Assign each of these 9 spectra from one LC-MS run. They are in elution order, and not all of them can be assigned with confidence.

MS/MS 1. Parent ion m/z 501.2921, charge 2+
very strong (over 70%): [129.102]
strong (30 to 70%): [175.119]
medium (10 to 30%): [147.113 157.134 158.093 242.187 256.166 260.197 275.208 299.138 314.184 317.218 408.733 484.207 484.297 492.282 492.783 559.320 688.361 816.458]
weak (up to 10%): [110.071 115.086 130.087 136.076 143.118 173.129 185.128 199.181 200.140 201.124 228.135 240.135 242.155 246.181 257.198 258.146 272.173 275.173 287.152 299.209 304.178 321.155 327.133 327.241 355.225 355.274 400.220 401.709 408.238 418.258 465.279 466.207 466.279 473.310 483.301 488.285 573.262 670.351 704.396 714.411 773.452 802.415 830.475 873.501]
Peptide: ALKEAGANVK as its M+1 isotope - 90%
Share of listed intensity explained: 42%
Annotated peaks: y1-H2O 129.102, y1-NH3 130.087, y1 147.113, a2 157.134, b2 185.128, y2 246.181, y8-NH3^2 400.220, y8^2 408.733, y9^2 465.279, y5 488.285, precursor-NH3^2 492.282, precursor-NH3^2 iso1 492.783, y6 559.320, y7-H2O 670.351, y7 688.361, y8 816.458

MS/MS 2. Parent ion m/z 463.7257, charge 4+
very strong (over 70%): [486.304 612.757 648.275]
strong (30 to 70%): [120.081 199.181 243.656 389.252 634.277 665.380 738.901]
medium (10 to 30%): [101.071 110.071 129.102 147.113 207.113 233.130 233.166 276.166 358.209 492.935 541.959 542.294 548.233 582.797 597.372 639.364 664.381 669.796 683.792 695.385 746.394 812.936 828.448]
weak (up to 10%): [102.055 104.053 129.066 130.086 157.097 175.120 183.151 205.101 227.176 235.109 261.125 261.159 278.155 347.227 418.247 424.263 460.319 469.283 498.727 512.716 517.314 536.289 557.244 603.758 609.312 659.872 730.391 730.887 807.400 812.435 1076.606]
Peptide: SGQKVEDELAEAAPLTR and a calcium ion in place of two protons (+37.947 Da), position not fixed by the fragments - 90%
Annotated peaks: imm(Q) 101.071, imm(E) 102.055, y1 175.120, y4^2 243.656, y2 276.166, y3 389.252, y4 486.304, b9^2 512.716, b10^2 548.233, b11^2 612.757, b12^2 648.275, b13^2 683.792

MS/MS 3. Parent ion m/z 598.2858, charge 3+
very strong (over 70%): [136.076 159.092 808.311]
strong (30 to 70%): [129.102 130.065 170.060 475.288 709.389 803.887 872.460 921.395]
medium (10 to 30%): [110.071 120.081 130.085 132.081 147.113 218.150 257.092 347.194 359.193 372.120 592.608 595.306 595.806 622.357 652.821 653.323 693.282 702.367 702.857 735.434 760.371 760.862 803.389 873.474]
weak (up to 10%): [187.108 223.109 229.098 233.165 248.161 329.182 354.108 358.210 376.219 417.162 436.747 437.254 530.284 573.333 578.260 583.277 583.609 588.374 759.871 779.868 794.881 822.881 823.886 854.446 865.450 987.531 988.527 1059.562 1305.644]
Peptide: WSDVDMADHFLKEAK as its M+1 isotope - 99%
Share of listed intensity explained: 42%
Annotated peaks: imm(H) 110.071, imm(F) 120.081, y1-H2O 129.102, y1-NH3 130.085, y1 147.113, imm(W) 159.092, y2 218.150, y3-H2O 329.182, y3 347.194, SDVD internal 417.162, y7^2 436.747, y4 475.288, y5 588.374, y10^2 595.306, y10^2 iso1 595.806, y11^2 652.821, y11^2 iso1 653.323, y6 735.434, y13^2 759.871, y13^2 iso1 760.371, y14-NH3^2 794.881, y14^2 803.389, y14^2 iso1 803.887, y8 987.531, y8 iso1 988.527

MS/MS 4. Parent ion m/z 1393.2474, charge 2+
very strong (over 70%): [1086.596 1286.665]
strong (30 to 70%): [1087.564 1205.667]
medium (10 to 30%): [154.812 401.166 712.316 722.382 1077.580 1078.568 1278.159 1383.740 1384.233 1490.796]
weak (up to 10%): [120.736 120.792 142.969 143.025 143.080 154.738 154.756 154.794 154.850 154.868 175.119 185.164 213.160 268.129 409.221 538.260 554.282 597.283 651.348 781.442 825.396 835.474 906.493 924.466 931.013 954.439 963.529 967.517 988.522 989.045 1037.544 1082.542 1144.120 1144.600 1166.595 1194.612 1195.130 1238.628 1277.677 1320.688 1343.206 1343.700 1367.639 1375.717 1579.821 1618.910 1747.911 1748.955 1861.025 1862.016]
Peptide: VIPSTDPVDLEKVADKNGAIALEFSR as its M+1 isotope - 99%
Share of listed intensity explained: 72%
Annotated peaks: y1 175.119, a2 185.164, b2 213.160, PSTD internal 401.166, y3 409.221, y4 538.260, PVDLE internal 554.282, PSTDPV internal 597.283, y5 651.348, y6 722.382, y7 835.474, y8 906.493, b9 924.466, y17^2 931.013, y9 963.529, y18^2 988.522, b10 1037.544, y10 1077.580, y20^2 1086.596, y21^2 1144.120, b11 1166.595, y22^2 1194.612, y11 1205.667, b12-NH3 1277.677, y24-NH3^2 1278.159, y24^2 1286.665, y12 1320.688, y25^2 1343.206, y25^2 iso1 1343.700, precursor-H2O^2 1383.740, precursor-NH3^2 1384.233, y14 1490.796, b15 1579.821, y15 1618.910, y16 1747.911, y17 1861.025, y17 iso1 1862.016

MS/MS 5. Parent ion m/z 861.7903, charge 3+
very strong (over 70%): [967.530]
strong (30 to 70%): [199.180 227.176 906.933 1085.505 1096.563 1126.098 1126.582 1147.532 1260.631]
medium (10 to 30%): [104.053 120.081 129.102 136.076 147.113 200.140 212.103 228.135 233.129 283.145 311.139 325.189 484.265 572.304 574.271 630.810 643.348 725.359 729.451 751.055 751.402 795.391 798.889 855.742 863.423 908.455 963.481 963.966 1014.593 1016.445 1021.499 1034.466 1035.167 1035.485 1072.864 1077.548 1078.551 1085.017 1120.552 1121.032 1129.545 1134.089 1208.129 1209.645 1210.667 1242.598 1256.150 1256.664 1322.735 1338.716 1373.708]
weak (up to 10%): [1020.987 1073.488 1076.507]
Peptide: NIDMEKTDSIILIEPNIAYYVK as its M+1 isotope - 90%
Share of listed intensity explained: 42%
Annotated peaks: imm(M) 104.053, y1-H2O 129.102, imm(Y) 136.076, y1 147.113, a2 200.140, b2 228.135, PNI internal 325.189, y8^2 484.265, y4 572.304, b10^2 574.271, b11^2 630.810, y5 643.348, y8 967.530, b9-H2O 1016.445, b9 1034.466, y9-H2O 1078.551, y9 1096.563, b10 1147.532, y10 1209.645, b11-H2O 1242.598, b11 1260.631, y11 1322.735, b12 1373.708

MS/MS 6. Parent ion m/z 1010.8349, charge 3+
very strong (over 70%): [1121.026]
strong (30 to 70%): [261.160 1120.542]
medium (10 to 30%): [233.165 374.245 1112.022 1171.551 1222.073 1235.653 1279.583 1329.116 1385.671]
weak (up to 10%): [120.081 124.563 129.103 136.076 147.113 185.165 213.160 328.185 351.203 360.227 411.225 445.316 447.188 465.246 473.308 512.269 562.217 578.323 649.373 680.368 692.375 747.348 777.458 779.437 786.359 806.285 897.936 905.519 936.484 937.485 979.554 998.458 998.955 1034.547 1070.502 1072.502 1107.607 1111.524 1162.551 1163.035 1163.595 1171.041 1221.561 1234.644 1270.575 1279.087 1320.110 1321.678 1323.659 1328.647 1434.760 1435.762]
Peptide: IFLVDTTPFSDDEDLSAEEQKALNGFK as its M+1 isotope - 90%
Share of listed intensity explained: 65%
Annotated peaks: imm(F) 120.081, y1-H2O 129.103, y1 147.113, LV-CO internal 185.165, LV internal 213.160, a2 233.165, b2 261.160, LVD internal 328.185, y3 351.203, FLV internal 360.227, b3 374.245, a4 445.316, PFSD internal 447.188, y4 465.246, b4 473.308, PFSDD internal 562.217, y5 578.323, y6 649.373, y7 777.458, y8 905.519, y18^2 998.458, y18^2 iso1 998.955, b9 1034.547, y20-H2O^2 1111.524, y20-NH3^2 1112.022, y20^2 1120.542, y21-NH3^2 1162.551, y10 1163.595, y21^2 1171.041, y21^2 iso1 1171.551, y22^2 1221.561, y22^2 iso1 1222.073, y11 1234.644, y11 iso1 1235.653, y23-NH3^2 1270.575, y23^2 1279.087, y23^2 iso1 1279.583, y24-NH3^2 1320.110, y12 1321.678, y13 1434.760, y13 iso1 1435.762

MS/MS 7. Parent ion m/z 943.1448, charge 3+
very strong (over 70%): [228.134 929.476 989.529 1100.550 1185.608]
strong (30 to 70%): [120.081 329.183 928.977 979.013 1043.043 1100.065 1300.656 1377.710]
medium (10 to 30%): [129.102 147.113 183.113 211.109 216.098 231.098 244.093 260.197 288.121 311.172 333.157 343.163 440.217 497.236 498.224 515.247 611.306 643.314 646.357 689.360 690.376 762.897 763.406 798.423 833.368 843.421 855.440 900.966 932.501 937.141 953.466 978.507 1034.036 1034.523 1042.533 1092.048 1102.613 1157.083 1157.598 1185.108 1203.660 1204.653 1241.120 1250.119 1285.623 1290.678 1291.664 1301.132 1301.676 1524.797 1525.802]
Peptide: LNTEGLDQ(deam)VFNAFSSTIGGGKTAEELK - 60%; LNTEGLDQVFNAFSSTIGGGKTAEELK as its M+1 isotope - 25%; another sequence or form - 15%
Annotated peaks, assuming the first: imm(F) 120.081, y1-H2O 129.102, y1 147.113, b2-NH3 211.109, NT internal 216.098, b2 228.134, TE internal 231.098, y2 260.197, TEG internal 288.121, b3-H2O 311.172, b3 329.183, FNA internal 333.157, b4-H2O 440.217, b5-H2O 497.236, b5-NH3 498.224, b5 515.247, b6-NH3 611.306, y14^2 689.360, y6 690.376, y15^2 762.897, y16^2 798.423, y17^2 855.440, y18^2 928.977, y18^2 iso1 929.476, y9 932.501, precursor-H2O^3 937.141, b9-H2O 953.466, y19^2 978.507, y19^2 iso1 979.013, y10 989.529, y20-H2O^2 1034.036, y20-NH3^2 1034.523, y20^2 1043.043, y21-NH3^2 1092.048, y21^2 1100.550, y11 1102.613, y22^2 1157.083, y23^2 1185.608, y12 1203.660, y12 iso1 1204.653, y24-H2O^2 1241.120, y24^2 1250.119, b12-H2O 1285.623, y13 1290.678, y25^2 1300.656, y14 1377.710, y15 1524.797, y15 iso1 1525.802

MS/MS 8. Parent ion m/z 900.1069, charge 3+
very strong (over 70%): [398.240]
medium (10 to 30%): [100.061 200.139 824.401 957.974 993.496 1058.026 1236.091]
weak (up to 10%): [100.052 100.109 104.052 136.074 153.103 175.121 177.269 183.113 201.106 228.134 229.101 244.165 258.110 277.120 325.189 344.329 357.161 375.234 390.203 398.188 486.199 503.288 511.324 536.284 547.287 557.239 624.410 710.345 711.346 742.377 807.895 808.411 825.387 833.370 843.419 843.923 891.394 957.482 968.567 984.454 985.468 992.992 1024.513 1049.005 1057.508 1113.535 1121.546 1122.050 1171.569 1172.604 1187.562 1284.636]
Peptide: NIPMQEALDAGAMALFGEKYGDTVR as its M+1 isotope - 65%; NIPMQ(deam)EALDAGAMALFGEKYGDTVR - 25%
Annotated peaks, assuming the first: imm(M) 104.052, imm(Y) 136.074, y1 175.121, a2 200.139, b2 228.134, b3 325.189, PMQ internal 357.161, y3 375.234, PMQE internal 486.199, y5 547.287, PMQEA internal 557.239, y6 710.345, y6 iso1 711.346, y15^2 807.895, y16^2 843.419, y16^2 iso1 843.923, y18^2 957.482, b19-H2O^2 985.468, y19^2 992.992, y19^2 iso1 993.496, y9 1024.513, y20-NH3^2 1049.005, y20^2 1057.508, y21^2 1121.546, y21^2 iso1 1122.050, y10 1171.569, y11 1284.636

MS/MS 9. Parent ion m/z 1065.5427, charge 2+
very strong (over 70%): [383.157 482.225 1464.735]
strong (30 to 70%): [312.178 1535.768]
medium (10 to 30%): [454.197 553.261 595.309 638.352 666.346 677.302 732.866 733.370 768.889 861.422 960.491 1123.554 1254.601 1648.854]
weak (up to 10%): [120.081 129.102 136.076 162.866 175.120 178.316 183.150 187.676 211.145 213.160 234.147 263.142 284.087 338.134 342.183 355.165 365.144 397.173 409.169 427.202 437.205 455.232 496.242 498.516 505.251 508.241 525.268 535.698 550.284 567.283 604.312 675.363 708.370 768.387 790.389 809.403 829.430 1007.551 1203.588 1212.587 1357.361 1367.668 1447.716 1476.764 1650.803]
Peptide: N(-nh3)GEVVIAPIMYVALSYDHR - 70%; another sequence or form - 30%
Annotated peaks: imm(Y) 136.076, y1 175.120, PI-CO internal 183.150, PI internal 211.145, VI internal 213.160, YV internal 263.142, b3 284.087, y2 312.178, PIM internal 342.183, b4-H2O 365.144, b4 383.157, y3 427.202, b5 482.225, PIMY internal 505.251, b6 595.309, a7 638.352, b7 666.346, y5 677.302, y12^2 732.866, y12^2 iso1 733.370, y13^2 768.387, y13^2 iso1 768.889, y6 790.389, y7 861.422, y8 960.491, y9 1123.554, y10 1254.601, y11 1367.668, y12-NH3 1447.716, y12 1464.735, y13 1535.768, y14 1648.854

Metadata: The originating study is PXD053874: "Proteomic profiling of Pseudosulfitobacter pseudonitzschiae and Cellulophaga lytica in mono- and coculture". The study's record names Cellulophaga lytica and Pseudosulfitobacter pseudonitzschiae. Recorded for this sample: material: cells from agar colonies; medium: RMAR agar (1.2% agar). Proteins were cut into peptides with trypsin. The spectra come from Orbitrap Exploris 480, and fragmentation was by HCD.